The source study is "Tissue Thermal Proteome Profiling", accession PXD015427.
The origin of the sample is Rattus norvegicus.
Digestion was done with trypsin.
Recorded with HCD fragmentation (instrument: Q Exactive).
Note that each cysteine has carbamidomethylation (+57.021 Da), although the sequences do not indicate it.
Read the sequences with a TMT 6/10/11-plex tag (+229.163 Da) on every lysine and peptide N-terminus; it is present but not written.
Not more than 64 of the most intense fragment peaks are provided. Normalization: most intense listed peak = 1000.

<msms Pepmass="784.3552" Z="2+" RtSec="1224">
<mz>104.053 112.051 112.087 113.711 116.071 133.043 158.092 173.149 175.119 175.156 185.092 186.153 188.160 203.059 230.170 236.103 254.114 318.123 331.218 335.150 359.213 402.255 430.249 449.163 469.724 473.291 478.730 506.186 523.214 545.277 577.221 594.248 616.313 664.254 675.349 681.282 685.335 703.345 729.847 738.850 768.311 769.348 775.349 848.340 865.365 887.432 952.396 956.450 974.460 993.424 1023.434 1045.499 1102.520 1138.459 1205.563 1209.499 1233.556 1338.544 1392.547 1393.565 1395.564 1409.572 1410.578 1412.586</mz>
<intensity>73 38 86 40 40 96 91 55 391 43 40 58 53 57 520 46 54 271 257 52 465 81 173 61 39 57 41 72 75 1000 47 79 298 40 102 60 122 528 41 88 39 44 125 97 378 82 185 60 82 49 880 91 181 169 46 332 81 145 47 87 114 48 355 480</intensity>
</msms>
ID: EADASPSSAGMCR (firm)
Cleavages seen: 12 of 12
Measured neutral mass: 1566.696 Da
Fragment ions:
104.053: Imm-M
112.087: Imm-R-NH3
133.043: Imm-C(cam)
158.092: y1-NH3
175.119: y1
185.092: internal-SP
230.170: cleaved tag
318.123: y2-NH3
331.218: a1
335.150: y2
359.213: b1
402.255: a2
430.249: b2
449.163: y3-NH3
506.186: y4-NH3
523.214: y4
545.277: b3
577.221: y5-NH3
594.248: y5
616.313: b4
664.254: y6-NH3
675.349: a5
681.282: y6
685.335: b5-H2O
703.345: b5
768.311: y7
775.349: parent-H2O 2+
848.340: y8-NH3
865.365: y8
887.432: b7
952.396: y9
956.450: b8-H2O
974.460: b8
1023.434: y10
1045.499: b9
1102.520: b10
1138.459: y11
1205.563: a11
1209.499: y12
1233.556: b11